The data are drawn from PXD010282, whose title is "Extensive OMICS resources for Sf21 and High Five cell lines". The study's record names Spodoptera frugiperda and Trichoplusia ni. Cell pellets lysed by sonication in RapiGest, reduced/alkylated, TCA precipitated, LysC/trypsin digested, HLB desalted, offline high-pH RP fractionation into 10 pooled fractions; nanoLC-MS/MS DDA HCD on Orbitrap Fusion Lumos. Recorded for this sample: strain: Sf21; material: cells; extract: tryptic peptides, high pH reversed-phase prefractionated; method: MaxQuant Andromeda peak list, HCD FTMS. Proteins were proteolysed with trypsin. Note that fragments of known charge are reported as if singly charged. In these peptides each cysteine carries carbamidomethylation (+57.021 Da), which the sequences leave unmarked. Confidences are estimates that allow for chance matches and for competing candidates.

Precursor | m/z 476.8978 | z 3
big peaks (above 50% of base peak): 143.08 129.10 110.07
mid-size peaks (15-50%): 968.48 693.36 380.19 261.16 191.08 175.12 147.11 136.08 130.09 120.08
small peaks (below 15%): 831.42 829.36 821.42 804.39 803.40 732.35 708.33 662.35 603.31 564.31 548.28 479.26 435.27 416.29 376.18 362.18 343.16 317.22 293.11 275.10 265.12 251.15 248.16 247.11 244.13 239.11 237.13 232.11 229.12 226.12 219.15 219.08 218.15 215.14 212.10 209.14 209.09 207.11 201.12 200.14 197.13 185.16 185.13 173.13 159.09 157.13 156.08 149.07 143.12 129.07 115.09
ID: SMELHVENLDNK
How sure: confident, 99%
Alternatives: none
Modified residues: none
Precursor mass error: +0.1 ppm
Matched intensity: 40%
Cleavages seen: 8 of 11
Taxon: Spodoptera frugiperda
Measured neutral mass: 1427.672 Da
Fragment annotation:
* 147.11 = y1
* 261.16 = y2
* 376.18 = y3
* 603.31 = y5
* 732.35 = y6
* 831.42 = y7
* 968.48 = y8
* 219.08 = b2
* 129.10 = y1-H2O
* 130.09 = y1-NH3
* 244.13 = y2-NH3
* 191.08 = a2
* 343.16 = int(VEN)
* 362.18 = int(ELH-H2O)
* 380.19 = int(ELH)
* 479.26 = int(ELHV)
* 110.07 = imm. H